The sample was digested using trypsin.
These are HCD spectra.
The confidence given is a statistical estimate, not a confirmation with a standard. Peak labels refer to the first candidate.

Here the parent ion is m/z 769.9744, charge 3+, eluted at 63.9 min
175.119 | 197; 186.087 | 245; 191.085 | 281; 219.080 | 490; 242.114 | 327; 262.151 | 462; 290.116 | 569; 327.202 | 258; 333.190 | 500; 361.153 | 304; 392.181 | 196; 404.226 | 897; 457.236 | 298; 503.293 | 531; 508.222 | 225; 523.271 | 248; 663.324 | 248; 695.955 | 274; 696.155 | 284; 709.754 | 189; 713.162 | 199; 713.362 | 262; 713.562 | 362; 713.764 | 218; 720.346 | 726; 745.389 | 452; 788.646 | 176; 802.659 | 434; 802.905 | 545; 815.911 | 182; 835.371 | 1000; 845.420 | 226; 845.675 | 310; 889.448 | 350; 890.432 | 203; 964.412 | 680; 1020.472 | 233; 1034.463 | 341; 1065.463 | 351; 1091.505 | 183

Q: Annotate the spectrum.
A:
- y1 +R, 175.119
- y2 +S, 262.151
- y3 +A, 333.190
- y4 +A, 404.226
- y5 +V, 503.293
- y6 +C(cam), 663.324
- y7 +G, 720.346
- y8 +D, 835.371
- y9 +E, 964.412
- y10 +T, 1065.463
- b2 +SM, 219.080
- b3 +A, 290.116
- b4 +A, 361.153
- b5 +F, 508.222
- a2, 191.085

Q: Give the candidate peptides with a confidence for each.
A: SMAAFAGMC(cam)DGGSTEDGC(cam)VAASR
How sure: firm